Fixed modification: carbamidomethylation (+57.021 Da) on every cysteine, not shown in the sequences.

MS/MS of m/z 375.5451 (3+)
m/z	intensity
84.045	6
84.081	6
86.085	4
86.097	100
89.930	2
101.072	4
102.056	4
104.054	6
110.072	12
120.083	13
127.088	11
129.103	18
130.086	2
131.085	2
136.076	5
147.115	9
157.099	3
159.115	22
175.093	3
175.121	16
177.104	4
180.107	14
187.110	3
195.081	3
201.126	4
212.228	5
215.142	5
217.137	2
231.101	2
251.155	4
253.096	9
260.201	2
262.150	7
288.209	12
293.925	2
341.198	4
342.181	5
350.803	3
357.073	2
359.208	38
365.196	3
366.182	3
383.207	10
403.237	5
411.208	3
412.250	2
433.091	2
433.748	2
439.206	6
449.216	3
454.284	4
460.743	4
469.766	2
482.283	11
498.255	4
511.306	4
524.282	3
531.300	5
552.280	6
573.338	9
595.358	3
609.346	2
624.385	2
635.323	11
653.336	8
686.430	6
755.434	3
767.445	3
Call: SVDHLTIPSR [high]
Modified residues: none; Chemical formula: C48H81N15O16; Error: +13.2 ppm; Intensity explained: 60%; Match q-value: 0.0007; Protein: Isoleucine--tRNA ligase, cytoplasmic (IARS1, P41252); Position in protein: 502-511; Protein's organism: Homo sapiens; Observed mass: 1123.613 Da; Specificity: one end was not made by the enzyme
Peak identities: 86.10 (Imm-L/I); 359.21 (y3+); 159.12 (a2+); 175.12 (y1+); 180.11 (y3++); 110.07 (Imm-H); 635.32 (b6-H2O+); 253.10 (internal DH); 573.34 (y5+); 653.34 (b6+); 262.15 (y2+); 439.21 (b4+); 686.43 (y6+); 552.28 (b5+); 342.18 (y3-NH3+); 403.24 (y7-H2O++); 215.14 (internal LT); 341.20 (y3-H2O+); 251.16 (internal HL); 454.28 (y4-H2O+); 460.74 (y8-H2O++); 366.18 (internal DHL); 187.11 (b2+); 469.77 (y8++); 412.25 (y7++)

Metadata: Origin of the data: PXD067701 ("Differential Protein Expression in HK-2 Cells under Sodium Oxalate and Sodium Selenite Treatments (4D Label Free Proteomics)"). The analysed material came from Homo sapiens. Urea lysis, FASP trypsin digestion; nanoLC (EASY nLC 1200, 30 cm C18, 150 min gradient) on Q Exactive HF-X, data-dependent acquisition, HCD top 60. Proteolysis was carried out with trypsin. Fragmented by HCD.